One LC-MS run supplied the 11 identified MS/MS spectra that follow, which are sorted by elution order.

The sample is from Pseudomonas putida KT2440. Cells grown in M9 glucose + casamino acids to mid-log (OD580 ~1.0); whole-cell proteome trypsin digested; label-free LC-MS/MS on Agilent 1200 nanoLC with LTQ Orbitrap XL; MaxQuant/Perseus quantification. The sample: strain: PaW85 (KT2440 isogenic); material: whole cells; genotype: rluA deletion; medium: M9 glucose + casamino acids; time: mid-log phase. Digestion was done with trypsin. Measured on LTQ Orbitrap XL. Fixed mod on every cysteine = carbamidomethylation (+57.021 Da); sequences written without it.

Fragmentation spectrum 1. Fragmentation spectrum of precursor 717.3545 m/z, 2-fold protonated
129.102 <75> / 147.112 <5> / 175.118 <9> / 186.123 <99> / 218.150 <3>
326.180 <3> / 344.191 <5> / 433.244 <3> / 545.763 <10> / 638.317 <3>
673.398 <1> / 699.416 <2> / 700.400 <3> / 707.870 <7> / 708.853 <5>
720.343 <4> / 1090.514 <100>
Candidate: SAGKPCLSEASQAK
P(correct): 90%
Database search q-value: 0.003 | From protein: 3-sulfinopropanoyl-CoA desulfinase (PP_3492, Q88H69) | Position in protein: 308-321
Identified fragments:
- y(1)+, 147.112
- y(2)+, 218.150
- y(4)+, 433.244
- y(7)+, 720.343
- y(10)+, 1090.514
- y(10)++, 545.763
- y(12)++, 638.317
- b(4)+, 344.191
- y(1)-H2O+, 129.102
- b(4)-H2O+, 326.180
- parent-NH3++, 708.853
- GK internal, 186.123

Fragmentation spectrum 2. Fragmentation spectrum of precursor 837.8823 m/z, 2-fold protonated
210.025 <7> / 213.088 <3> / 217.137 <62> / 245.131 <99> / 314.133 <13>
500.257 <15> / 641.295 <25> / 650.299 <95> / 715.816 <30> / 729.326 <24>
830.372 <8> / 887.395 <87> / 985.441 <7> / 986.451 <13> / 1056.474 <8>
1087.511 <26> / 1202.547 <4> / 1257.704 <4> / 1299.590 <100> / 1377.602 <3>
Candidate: MLMPDTVGTGGDSHTR
P(correct): 99%
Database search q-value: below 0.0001 | From protein: Aconitate hydratase B (acnB, Q88KF1) | Position in protein: 489-504
Identified fragments:
- y(4)+, 500.257
- y(7)+, 729.326
- y(8)+, 830.372
- y(9)+, 887.395
- y(11)+, 1087.511
- y(12)+, 1202.547
- y(13)+, 1299.590
- y(13)++, 650.299
- y(14)++, 715.816
- b(2)+, 245.131
- y(13)-H2O++, 641.295
- b(10)-H2O+, 985.441
- a(2)+, 217.137
- PD internal, 213.088
- PDT internal, 314.133

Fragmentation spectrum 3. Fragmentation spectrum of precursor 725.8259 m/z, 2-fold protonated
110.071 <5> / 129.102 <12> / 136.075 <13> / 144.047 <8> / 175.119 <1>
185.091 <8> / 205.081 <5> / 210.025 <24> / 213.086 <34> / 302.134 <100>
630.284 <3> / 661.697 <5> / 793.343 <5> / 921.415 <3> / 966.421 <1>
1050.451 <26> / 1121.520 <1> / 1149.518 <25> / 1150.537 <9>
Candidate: YSLEHYQEVPDA
P(correct): 99%
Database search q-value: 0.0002 | From protein: N(4)-bis(aminopropyl)spermidine synthase C-terminal domain-containing protein (PP_5395, Q88BY9) | Position in protein: 270-281
Identified fragments:
- y(2)+, 205.081
- y(3)+, 302.134
- b(5)+, 630.284
- b(6)+, 793.343
- b(7)+, 921.415
- b(8)+, 1050.451
- b(9)+, 1149.518
- a(9)+, 1121.520
- PD-CO internal, 185.091
- PD internal, 213.086
- imm. H, 110.071
- imm. Y, 136.075

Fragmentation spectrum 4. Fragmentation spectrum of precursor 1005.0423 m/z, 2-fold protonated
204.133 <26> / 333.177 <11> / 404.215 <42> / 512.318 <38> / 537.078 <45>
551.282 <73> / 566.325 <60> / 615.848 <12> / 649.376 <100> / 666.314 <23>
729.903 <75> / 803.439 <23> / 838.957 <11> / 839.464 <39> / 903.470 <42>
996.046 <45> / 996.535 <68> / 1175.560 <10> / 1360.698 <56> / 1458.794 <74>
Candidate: RLIEHPGSLQVIDFAEGK
P(correct): 99%
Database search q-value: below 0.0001 | From protein: Trk system potassium uptake protein TrkA (trkA, Q88RR4) | Position in protein: 134-151
Identified fragments:
- y(2)+, 204.133
- y(3)+, 333.177
- y(4)+, 404.215
- y(5)+, 551.282
- y(6)+, 666.314
- y(13)+, 1360.698
- b(4)+, 512.318
- b(5)+, 649.376
- b(7)+, 803.439
- b(10)++, 566.325
- b(11)++, 615.848
- b(13)+, 1458.794
- b(13)++, 729.903
- b(15)++, 838.957
- b(16)++, 903.470
- parent-H2O++, 996.046
- parent-NH3++, 996.535

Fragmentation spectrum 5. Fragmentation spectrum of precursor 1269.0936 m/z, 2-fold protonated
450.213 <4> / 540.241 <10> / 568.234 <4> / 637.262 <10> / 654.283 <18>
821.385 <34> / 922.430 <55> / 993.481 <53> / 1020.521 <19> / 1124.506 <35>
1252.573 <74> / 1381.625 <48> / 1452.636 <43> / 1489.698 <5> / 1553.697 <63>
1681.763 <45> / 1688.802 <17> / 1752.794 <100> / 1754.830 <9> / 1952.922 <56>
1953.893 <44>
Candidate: NANDGISIAQTAEGAMATSGNIM(ox)QR
P(correct): 99%
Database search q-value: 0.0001 | From protein: Flagellin (fliC, Q88ES5) | Position in protein: 67-91
Identified fragments:
- y(3)+, 450.213
- y(7)+, 821.385
- y(8)+, 922.430
- y(9)+, 993.481
- y(10)+, 1124.506
- y(12)+, 1252.573
- y(13)+, 1381.625
- y(14)+, 1452.636
- y(15)+, 1553.697
- y(16)+, 1681.763
- y(17)+, 1752.794
- y(19)+, 1952.922
- y(15)-CH4SO+, 1489.698
- y(17)-CH4SO+, 1688.802
- b(6)-NH3+, 568.234
- b(7)-H2O+, 654.283

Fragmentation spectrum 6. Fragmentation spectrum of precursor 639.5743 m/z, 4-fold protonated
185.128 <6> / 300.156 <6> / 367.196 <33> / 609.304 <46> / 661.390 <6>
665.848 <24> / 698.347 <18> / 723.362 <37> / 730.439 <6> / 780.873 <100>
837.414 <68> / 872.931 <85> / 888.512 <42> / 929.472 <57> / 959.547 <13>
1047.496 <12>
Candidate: GLNGADAVLALDDIAVSNRDAHYGK
P(correct): 90%
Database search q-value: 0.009 | From protein: Probable cytosol aminopeptidase (pepA, Q88P73) | Position in protein: 102-126
Identified fragments:
- y(3)+, 367.196
- y(9)+, 1047.496
- y(11)++, 609.304
- y(12)++, 665.848
- y(13)++, 723.362
- y(14)++, 780.873
- y(15)++, 837.414
- y(16)++, 872.931
- y(17)++, 929.472
- b(8)+, 698.347
- LA internal, 185.128
- ALD internal, 300.156

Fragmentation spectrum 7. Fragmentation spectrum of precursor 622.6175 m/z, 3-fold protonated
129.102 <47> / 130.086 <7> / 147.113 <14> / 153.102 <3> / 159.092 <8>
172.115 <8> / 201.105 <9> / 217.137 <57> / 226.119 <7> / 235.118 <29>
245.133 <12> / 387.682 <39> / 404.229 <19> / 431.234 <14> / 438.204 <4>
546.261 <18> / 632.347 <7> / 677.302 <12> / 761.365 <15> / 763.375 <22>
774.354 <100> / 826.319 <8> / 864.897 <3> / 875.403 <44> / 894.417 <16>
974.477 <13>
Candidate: HPMTDFDKMMLDWAK
P(correct): 99%
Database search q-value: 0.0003 | From protein: Probable GTP-binding protein EngB (engB, Q88RK5) | Position in protein: 124-138
Identified fragments:
- y(1)+, 147.113
- y(3)+, 404.229
- y(5)+, 632.347
- y(6)+, 763.375
- y(7)+, 894.417
- y(14)++, 864.897
- b(2)+, 235.118
- y(1)-H2O+, 129.102
- y(1)-NH3+, 130.086
- b(7)-H2O+, 826.319
- imm. W, 159.092

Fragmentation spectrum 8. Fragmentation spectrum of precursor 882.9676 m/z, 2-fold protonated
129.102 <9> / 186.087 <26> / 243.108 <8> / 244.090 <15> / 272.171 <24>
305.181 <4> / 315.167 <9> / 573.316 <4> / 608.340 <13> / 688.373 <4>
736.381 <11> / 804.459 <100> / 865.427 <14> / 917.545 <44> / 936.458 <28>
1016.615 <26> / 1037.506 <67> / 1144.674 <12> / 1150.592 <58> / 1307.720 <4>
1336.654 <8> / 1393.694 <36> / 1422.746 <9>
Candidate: GEGVDYQVIPVFGVTGK
P(correct): 90%
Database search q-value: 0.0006 | From protein: Mannosyltransferase (PP_1780, Q88LZ6) | Position in protein: 1245-1261
Identified fragments:
- y(3)+, 305.181
- y(6)+, 608.340
- y(8)+, 804.459
- y(9)+, 917.545
- y(10)+, 1016.615
- y(11)+, 1144.674
- y(12)+, 1307.720
- y(13)+, 1422.746
- b(3)+, 244.090
- y(1)-H2O+, 129.102
- GVTG internal, 315.167
Probable second peptide in the scan: GQGQGWLTAEYGMLPR, charge 2, m/z 882.43; its peaks: b(2)+ 186.087, b(3)+ 243.108, y(2)+ 272.171, y(5)+ 573.316, y(6)+ 736.381, y(8)+ 936.458, y(9)+ 1037.506, y(10)+ 1150.592, y(12)+ 1393.694

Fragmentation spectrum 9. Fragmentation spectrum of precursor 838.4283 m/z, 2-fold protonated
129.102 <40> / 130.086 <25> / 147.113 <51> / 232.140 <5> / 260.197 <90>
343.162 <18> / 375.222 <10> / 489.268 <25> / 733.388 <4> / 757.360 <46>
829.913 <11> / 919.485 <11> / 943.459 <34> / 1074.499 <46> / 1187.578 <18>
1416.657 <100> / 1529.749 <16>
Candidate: ARDLWDSVMINDLK
P(correct): 99%
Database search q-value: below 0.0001 | From protein: Ribonucleoside-diphosphate reductase (nrdA, Q88NM8) | Position in protein: 815-828
Identified fragments:
- y(1)+, 147.113
- y(2)+, 260.197
- y(3)+, 375.222
- y(4)+, 489.268
- y(6)+, 733.388
- y(8)+, 919.485
- b(6)+, 757.360
- b(8)+, 943.459
- b(9)+, 1074.499
- b(10)+, 1187.578
- b(12)+, 1416.657
- b(13)+, 1529.749
- y(1)-H2O+, 129.102
- y(1)-NH3+, 130.086
- parent-NH3++, 829.913
- IND internal, 343.162

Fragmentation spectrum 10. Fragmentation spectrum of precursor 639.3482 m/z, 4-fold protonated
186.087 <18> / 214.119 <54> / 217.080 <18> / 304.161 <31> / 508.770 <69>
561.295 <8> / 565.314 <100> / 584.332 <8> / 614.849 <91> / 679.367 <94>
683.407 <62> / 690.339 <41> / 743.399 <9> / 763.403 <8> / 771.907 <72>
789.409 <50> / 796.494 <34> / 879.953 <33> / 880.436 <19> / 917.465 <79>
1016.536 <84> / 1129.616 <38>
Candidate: VNIKEVLSEGQEVIVQVEKEER
P(correct): 99%
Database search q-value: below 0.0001 | From protein: Ribonuclease E (rne, Q88LM4) | Position in protein: 86-107
Identified fragments:
- y(2)+, 304.161
- y(4)+, 561.295
- y(5)+, 690.339
- y(6)+, 789.409
- y(7)+, 917.465
- y(8)+, 1016.536
- y(8)++, 508.770
- y(9)+, 1129.616
- y(9)++, 565.314
- y(10)++, 614.849
- y(11)++, 679.367
- y(12)++, 743.399
- y(13)++, 771.907
- y(15)++, 879.953
- b(2)+, 214.119
- b(5)+, 584.332
- b(6)+, 683.407
- b(7)+, 796.494
- y(13)-NH3++, 763.403
- GQ internal, 186.087
- SE internal, 217.080

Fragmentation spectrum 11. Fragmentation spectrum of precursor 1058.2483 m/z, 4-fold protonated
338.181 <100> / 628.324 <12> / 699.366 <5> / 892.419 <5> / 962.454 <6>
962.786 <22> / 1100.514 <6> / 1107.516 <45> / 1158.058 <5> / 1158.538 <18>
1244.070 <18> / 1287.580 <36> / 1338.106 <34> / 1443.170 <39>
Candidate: ADGSLALASTIGAGCPLTSGDTPLLTCDVWEHAYYIDYR
P(correct): 90%
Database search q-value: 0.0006 | From protein: Superoxide dismutase [Fe] (sodB, Q88PD5) | Position in protein: 130-168
Identified fragments:
- y(2)+, 338.181
- y(6)+, 892.419
- y(8)+, 1100.514
- y(17)++, 1107.516
- y(20)++, 1244.070
- y(21)++, 1287.580
- y(22)++, 1338.106
- y(24)++, 1443.170
- y(24)+++, 962.454
- b(7)+, 628.324
- b(8)+, 699.366